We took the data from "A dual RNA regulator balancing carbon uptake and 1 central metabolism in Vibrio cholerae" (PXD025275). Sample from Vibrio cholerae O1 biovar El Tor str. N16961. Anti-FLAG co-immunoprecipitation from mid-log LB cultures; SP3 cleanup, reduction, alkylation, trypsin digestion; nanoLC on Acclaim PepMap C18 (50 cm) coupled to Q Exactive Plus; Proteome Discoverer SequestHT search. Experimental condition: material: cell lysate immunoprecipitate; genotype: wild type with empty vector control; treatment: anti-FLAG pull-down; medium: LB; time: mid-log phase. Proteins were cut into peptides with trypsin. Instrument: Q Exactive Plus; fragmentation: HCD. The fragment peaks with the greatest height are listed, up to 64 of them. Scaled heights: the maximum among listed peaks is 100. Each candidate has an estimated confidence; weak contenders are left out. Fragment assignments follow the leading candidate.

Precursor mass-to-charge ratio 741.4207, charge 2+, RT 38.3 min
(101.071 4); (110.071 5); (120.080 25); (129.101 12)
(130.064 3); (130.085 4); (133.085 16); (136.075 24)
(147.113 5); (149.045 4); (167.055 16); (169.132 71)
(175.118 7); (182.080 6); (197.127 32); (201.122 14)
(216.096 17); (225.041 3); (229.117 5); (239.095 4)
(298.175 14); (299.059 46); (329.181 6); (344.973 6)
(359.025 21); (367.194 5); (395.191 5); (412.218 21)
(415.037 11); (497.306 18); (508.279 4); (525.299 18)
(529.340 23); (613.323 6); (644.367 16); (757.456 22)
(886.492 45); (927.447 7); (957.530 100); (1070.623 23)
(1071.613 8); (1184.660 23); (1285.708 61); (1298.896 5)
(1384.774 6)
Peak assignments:
mz,ion
169.132,a2
175.118,y1
197.127,b2
201.122,internal VT
216.096,internal TN
229.117,internal LD
298.175,b3
329.181,internal TNL
395.191,b4-NH3
412.218,b4
497.306,a5
508.279,b5-NH3
525.299,b5
529.340,y5
644.367,y6
757.456,y7
886.492,y8
957.530,y9
1070.623,y10
1184.660,y11
1285.708,y12
1384.774,y13
Candidates, best first:
#1 PVTNLAELDALVAR (99%)
Calculated mass: 1480.8249 Da
Matched intensity: 69%
Taxon: Vibrio cholerae
Measured neutral mass: 1480.827 Da
Stretches of unproven order: A10-A13